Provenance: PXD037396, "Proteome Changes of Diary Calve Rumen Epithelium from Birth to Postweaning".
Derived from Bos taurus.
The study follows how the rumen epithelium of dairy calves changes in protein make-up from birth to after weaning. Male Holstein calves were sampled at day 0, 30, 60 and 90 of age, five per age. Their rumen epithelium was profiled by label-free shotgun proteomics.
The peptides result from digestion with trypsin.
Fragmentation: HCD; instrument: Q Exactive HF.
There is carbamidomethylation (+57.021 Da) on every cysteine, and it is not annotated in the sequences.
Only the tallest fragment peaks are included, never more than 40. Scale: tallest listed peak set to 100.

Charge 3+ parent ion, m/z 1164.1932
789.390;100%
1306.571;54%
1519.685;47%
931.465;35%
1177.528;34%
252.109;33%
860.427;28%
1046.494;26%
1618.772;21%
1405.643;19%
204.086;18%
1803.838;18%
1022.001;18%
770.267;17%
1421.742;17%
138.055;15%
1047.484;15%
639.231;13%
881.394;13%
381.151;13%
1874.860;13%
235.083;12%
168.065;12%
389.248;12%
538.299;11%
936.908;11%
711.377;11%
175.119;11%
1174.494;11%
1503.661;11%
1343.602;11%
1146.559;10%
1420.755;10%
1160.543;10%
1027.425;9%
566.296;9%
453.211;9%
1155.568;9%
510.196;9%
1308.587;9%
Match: not identified
Precursor neutral mass: 3489.558 Da